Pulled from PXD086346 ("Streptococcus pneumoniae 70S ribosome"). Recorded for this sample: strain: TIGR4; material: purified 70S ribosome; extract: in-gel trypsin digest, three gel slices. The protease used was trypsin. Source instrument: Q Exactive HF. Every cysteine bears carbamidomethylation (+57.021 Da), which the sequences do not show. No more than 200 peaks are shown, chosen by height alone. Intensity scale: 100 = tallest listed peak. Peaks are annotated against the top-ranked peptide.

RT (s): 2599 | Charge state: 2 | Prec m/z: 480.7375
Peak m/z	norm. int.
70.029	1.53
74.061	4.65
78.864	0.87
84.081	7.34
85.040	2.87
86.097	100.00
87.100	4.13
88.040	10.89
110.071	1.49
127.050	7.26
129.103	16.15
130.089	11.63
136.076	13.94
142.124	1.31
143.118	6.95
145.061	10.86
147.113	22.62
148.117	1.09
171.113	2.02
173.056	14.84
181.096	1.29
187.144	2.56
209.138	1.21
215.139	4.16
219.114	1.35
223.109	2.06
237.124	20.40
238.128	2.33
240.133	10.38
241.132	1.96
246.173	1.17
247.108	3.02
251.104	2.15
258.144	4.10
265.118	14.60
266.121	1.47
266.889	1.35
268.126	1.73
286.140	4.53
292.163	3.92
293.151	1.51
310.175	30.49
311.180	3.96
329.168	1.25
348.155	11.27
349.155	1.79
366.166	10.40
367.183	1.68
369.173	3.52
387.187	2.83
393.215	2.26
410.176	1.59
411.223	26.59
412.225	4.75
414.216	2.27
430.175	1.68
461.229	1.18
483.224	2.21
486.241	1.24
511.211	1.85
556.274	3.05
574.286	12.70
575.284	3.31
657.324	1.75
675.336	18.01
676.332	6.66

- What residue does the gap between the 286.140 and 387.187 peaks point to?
  The interval measures 101.047 and matches threonine (T), residue mass 101.048.

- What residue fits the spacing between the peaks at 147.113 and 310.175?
  The spacing comes out at 163.062. That corresponds to tyrosine (Y), residue mass 163.063.

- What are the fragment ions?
  147.113 y_1 | 310.175 y_2 | 411.223 y_3 | 574.286 y_4 | 675.336 y_5 | 173.056 b_2 | 286.140 b_3 | 387.187 b_4 | 129.103 y_1-H2O | 292.163 y_2-H2O | 293.151 y_2-NH3 | 393.215 y_3-H2O | 556.274 y_4-H2O | 657.324 y_5-H2O | 329.168 y_5-H2O^2 | 414.216 y_7-H2O^2 | 268.126 b_3-H2O | 369.173 b_4-H2O | 88.040 a_1 | 145.061 a_2 | 258.144 a_3 | 143.118 int. GL-CO | 171.113 int. GL | 187.144 int. LT-CO | 215.139 int. LT | 237.124 int. TY-CO | 247.108 int. TY-H2O | 265.118 int. TY | 348.155 int. TYT-H2O | 366.166 int. TYT | 74.061 T immonium | 84.081 K-NH3 immonium | 86.097 L/I immonium | 136.076 Y immonium | 87.100 L/I immonium isotope | 148.117 y_1 isotope | 238.128 int. TY-CO isotope | 266.121 int. TY isotope | 311.180 y_2 isotope | 349.155 int. TYT-H2O isotope | 412.225 y_3 isotope

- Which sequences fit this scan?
    DGLTYTYK: secure, 99%

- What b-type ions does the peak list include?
  b2, b3 and b4.

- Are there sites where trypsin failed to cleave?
  No missed cleavages.

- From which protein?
  Oligopeptide-binding protein AmiA (amiA, P18791), residues 91 to 98; the same sequence is also encoded elsewhere (other genes: 1).

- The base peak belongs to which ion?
  Peak at m/z 86.097, assigned L/I immonium: the immonium ion of leucine or isoleucine.